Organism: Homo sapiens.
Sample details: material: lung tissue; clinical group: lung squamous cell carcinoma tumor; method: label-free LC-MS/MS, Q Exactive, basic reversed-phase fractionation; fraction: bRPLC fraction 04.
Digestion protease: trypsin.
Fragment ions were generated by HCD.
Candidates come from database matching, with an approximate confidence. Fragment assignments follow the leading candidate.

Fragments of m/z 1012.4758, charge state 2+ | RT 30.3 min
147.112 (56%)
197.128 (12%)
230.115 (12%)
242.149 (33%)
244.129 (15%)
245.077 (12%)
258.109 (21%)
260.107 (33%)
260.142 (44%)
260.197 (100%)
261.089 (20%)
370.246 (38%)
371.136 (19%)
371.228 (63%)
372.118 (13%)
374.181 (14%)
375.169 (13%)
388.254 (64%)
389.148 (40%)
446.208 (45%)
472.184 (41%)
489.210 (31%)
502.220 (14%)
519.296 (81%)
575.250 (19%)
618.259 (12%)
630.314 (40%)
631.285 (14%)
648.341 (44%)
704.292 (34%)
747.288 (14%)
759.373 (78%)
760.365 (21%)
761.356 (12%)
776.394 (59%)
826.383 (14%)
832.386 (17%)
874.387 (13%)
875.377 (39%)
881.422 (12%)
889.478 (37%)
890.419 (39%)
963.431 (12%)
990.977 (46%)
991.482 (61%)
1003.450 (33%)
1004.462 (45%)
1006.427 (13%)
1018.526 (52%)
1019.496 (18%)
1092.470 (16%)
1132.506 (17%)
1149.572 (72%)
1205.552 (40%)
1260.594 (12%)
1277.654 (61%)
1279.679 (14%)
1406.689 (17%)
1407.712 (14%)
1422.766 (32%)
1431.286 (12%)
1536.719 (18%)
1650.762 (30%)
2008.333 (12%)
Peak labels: 147.112 y_1 +K | 260.197 y_2 +L | 388.254 y_3 +Q | 519.296 y_4 +M | 648.341 y_5 +E | 776.394 y_6 +Q | 889.478 y_7 +L | 1018.526 y_8 +E | 1149.572 y_9 +M | 1277.654 y_10 +K | 1406.689 y_11 +E | 1650.762 y_13 +DE | 374.181 b_3 +(+43.01)-AMK | 489.210 b_4 +D | 618.259 b_5 +E | 747.288 b_6 +E | 875.377 b_7 +K | 1006.427 b_8 +M | 370.246 y_3-H2O | 371.228 y_3-NH3 | 759.373 y_6-NH3 | 881.422 y_14-NH3^2+ | 472.184 b_4-NH3 | 874.387 b_14-NH3^2+ | 242.149 LQ internal | 244.129 KD internal | 245.077 DE internal | 258.109 QE internal | 260.107 MQ internal | 260.142 MK internal | 261.089 ME internal | 371.136 QEM-H2O internal | 375.169 MKD internal | 389.148 QEM internal
Interpretation: (+43.01)-AMKDEEKMELQEMQLK
Confidence: about even, 50%
Next best: (+43.01)-AMKDEEKMEIQEMQLK (about even, 50%)
Mass alone cannot separate the I and L versions.
Observed mass: 2022.937 Da